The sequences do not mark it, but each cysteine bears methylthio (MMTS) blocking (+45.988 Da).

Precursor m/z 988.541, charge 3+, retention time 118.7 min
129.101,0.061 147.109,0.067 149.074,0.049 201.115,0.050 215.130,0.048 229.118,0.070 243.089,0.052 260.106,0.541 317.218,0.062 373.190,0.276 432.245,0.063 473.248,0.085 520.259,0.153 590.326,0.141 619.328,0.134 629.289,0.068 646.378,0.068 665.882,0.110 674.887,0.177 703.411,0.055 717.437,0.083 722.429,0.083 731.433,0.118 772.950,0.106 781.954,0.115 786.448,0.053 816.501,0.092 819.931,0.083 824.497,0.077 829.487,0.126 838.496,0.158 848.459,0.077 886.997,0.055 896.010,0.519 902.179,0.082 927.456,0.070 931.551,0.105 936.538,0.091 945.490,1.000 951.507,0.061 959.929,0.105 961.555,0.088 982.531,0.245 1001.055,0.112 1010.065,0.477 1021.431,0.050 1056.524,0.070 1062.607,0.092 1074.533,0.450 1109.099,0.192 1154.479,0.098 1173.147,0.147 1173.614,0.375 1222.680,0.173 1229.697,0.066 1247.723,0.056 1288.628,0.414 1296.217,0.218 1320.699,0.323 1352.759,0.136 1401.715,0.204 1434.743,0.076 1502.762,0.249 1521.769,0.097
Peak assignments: y3 at 317.218, y4 at 432.245, y6 at 646.378, y9 at 945.490, y9²⁺ at 473.248, y10 at 1074.533, y12 at 1288.628, y13 at 1401.715, y14 at 1502.762, y18²⁺ at 951.507, y21²⁺ at 1109.099, y22²⁺ at 1173.147, y23²⁺ at 1222.680, y24²⁺ at 1296.217, y25²⁺ at 1352.759, y25³⁺ at 902.179, b2 at 260.106, b3 at 373.190, b4 at 520.259, b5 at 619.328, b8 at 961.555, b9 at 1062.607, b11 at 1247.723, b12²⁺ at 674.887, b13²⁺ at 731.433, b14²⁺ at 781.954, b15²⁺ at 838.496, b16²⁺ at 896.010, b18²⁺ at 1010.065, y1-H2O at 129.101, y10-H2O at 1056.524, b12-H2O²⁺ at 665.882, b13-H2O²⁺ at 722.429, b14-H2O²⁺ at 772.950, b15-H2O²⁺ at 829.487, b16-H2O²⁺ at 886.997, b17-H2O²⁺ at 936.538, b18-H2O²⁺ at 1001.055, precursor-H2O³⁺ at 982.531, int LD at 229.118
Shortlist:
* MQIFVKTLTGKTITLDVEPSDTIDAVK (0.99)
Mods: none | Formula: C132H223N31O43S | Monoisotopic mass: 2962.5937 Da | Matched intensity: 76% | Precursor neutral mass: 2962.601 Da | Residues the ladder does not order: M1-Q2, T7-L8, G10-K11, P19-D21, T22-I23, A25-K27

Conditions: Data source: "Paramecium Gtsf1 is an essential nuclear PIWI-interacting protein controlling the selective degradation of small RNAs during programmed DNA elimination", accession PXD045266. Organism: Paramecium triaurelia. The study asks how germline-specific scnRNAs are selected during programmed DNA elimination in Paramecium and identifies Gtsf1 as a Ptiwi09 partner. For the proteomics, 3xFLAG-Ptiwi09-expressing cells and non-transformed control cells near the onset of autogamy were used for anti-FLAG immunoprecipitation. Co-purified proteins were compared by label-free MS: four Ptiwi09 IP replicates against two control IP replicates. Recorded for this sample: strain: 51; material: whole cells; time: about 1.5 h before onset of autogamy; extract: anti-FLAG immunoprecipitation. The proteins were cleaved with trypsin. These spectra were measured on LTQ Orbitrap Elite.